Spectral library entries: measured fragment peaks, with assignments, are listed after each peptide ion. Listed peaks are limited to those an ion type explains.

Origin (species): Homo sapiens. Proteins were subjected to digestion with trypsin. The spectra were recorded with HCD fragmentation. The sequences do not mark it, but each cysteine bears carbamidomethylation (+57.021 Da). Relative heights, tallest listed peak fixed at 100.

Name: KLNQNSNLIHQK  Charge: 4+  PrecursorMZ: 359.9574
638.404(24%) [y_5+]
525.320(53%) [y_4+]
467.265(22%) [b_4-NH3+]
420.244(22%) [y_7++]
412.234(100%) [y_3+]
368.214(37%) [y_6-NH3++]
356.232(24%) [b_3+]
339.205(22%) [b_3-NH3+]
338.221(12%) [b_3-H2O+]
319.705(19%) [y_5++]
275.174(33%) [y_2+]
263.163(21%) [y_4++]
258.146(41%) [y_2-NH3+]
257.163(32%) [y_2-H2O+]
242.188(28%) [b_2+]
224.178(16%) [b_2-H2O+]
206.620(18%) [y_3++]
129.103(99%) [y_1-H2O+]
110.073(34%) [imm(H)]
Estimated confidence: 0.99